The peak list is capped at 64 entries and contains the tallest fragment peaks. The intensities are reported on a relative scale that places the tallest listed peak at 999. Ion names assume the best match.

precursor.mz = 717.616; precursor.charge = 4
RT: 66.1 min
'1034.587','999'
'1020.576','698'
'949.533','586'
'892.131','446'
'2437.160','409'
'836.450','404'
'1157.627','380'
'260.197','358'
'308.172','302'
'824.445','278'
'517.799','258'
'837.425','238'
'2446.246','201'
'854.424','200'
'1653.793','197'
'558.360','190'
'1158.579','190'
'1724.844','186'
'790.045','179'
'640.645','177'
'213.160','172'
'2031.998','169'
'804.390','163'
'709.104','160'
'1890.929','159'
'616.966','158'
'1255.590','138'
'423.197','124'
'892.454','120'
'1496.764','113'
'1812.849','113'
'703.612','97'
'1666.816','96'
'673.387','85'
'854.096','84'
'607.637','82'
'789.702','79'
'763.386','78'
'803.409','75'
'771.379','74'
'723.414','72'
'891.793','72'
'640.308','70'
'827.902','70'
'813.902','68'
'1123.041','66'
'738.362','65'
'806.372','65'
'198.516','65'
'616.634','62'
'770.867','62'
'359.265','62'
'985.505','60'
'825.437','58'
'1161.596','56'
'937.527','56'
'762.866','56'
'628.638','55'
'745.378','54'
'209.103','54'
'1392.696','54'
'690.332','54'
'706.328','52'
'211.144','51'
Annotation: y2 +IK = 260.197, y3 +V = 359.265, y6 +GAA = 558.360, y7 +D = 673.387, y8 +Y = 836.450, y9 +L = 949.533, y10 +A = 1020.576, y11 +H = 1157.627, y23³⁺ = 854.096, y24³⁺ +L = 891.793, b3 +GHL = 308.172, b4 +D = 423.197, b13²⁺ = 706.328, b16³⁺ +IWH = 616.634, b17³⁺ +A = 640.308, b18 +L = 2031.998, b21³⁺ +YDG = 789.702, y23³⁺+i = 854.424
Candidate sequences:
1. GHLDGFRVDKDGNIWHALYDGAAVIK (prob. 0.90)
Elemental formula: C130H195N37O37; Theoretical neutral mass: 2866.4515 Da; Matched intensity: 37%; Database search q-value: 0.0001

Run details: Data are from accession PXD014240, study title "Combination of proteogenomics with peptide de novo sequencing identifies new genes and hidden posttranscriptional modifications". The origin of the sample is Sordaria macrospora. Proteogenomics study refining the genome annotation of the model fungus Sordaria macrospora by combining database searches, six-frame translation and de novo peptide sequencing. Wild-type mycelium was grown in different media (BMM, CM, SWG) and for different times (2 to 7 days) to cover developmental and physiological states, including detection of A-to-I RNA editing events. Conditions of this sample: strain: R19027 (wild type); genotype: wild type; genome: PRJNA391581; material: mycelium; time: 7 days; medium: BMM liquid medium; method: trypsin digestion, pH 8. Enzyme used for proteolysis: trypsin.